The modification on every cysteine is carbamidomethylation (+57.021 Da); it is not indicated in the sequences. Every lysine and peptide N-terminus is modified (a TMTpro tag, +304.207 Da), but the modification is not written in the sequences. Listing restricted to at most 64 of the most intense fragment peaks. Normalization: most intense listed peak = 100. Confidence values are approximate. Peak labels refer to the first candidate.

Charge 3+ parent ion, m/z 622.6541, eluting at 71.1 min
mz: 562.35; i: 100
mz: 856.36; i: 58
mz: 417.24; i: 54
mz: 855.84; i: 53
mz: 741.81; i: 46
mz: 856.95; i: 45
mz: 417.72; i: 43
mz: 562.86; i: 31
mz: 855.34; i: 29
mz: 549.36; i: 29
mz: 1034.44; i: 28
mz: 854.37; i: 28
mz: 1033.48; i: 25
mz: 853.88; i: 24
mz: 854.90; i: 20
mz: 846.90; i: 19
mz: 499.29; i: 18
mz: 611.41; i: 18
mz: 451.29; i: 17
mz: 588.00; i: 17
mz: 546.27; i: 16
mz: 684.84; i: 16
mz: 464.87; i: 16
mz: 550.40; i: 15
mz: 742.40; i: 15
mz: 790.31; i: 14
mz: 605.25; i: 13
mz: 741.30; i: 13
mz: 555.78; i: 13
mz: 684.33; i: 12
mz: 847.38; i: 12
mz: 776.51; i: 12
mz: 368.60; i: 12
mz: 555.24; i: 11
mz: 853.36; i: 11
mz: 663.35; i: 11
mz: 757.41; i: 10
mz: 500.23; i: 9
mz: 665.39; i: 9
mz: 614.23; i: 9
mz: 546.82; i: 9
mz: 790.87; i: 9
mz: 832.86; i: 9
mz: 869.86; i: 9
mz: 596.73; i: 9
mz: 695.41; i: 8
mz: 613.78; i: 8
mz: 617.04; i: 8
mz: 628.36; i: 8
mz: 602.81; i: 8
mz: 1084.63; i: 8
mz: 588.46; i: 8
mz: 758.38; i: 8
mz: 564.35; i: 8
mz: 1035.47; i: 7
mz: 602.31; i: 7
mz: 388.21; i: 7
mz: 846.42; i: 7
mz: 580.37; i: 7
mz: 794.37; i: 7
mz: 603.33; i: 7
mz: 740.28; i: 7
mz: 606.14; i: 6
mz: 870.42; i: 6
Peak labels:
* 417.24 = b4 2+
* 499.29 = y4
* 555.78 = b6 2+
* 628.36 = y5
* 684.33 = b8 2+
* 740.28 = y6-NH3
* 741.81 = b9 2+
* 757.41 = y6
* 790.31 = b10 2+
* 846.90 = b11 2+
* 1033.48 = y8
Peptide candidates:
1. ARWDFEEENPLR (99%)
Mass error: +0.7 ppm | Intensity explained: 20% | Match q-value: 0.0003 | Observed mass: 1864.940 Da | Order not fixed by the main ion series: A1-D4, F5-E6

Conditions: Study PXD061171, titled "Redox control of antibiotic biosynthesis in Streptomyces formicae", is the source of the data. Source species: Streptomyces formicae. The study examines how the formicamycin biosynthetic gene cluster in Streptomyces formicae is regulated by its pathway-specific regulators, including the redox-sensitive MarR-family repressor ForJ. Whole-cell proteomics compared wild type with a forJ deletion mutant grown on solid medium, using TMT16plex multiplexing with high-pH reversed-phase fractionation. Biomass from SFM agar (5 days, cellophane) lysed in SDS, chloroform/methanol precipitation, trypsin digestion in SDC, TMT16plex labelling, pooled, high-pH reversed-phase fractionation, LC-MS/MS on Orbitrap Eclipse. Sample conditions: material: whole-cell biomass; medium: SFM agar; time: 5 days growth. Protease for the digest: trypsin. Fragmentation: CID; instrument: Orbitrap Eclipse. The fragment scans are low resolution (about ±0.5 m/z).